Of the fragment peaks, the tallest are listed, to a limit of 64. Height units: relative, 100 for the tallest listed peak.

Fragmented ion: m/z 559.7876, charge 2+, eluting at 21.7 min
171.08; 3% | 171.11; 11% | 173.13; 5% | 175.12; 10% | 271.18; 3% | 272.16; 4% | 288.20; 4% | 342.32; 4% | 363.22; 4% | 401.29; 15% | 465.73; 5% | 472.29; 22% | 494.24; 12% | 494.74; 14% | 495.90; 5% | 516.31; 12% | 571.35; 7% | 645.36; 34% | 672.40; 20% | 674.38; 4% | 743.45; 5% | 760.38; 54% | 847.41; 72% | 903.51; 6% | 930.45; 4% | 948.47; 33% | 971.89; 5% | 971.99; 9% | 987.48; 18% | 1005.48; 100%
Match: LGTSDEDIIR - 0.99
Molecular formula: C46H79N13O19 | Backbone bonds with an ion: 9 of 9 | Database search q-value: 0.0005 | Source protein: Intraflagellar transport protein 122 (SS50377_16101, V6LHS2) | Organism: Spironucleus salmonicida
Fragment ions:
171.11,b2
175.12,y1
271.18,y2-NH3
272.16,b3
288.20,y2
401.29,y3
465.73,y8-H2O^2+
494.24,y9-H2O^2+
494.74,y9-H2O^2+ M+1
516.31,y4
645.36,y5
760.38,y6
847.41,y7
930.45,y8-H2O
948.47,y8
987.48,y9-H2O
1005.48,y9

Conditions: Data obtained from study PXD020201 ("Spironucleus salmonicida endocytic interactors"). This one is from Spironucleus salmonicida. The sample: extract: native anti-HA co-immunoprecipitation eluate. Protease for the digest: trypsin. Instrument: Orbitrap Fusion Lumos.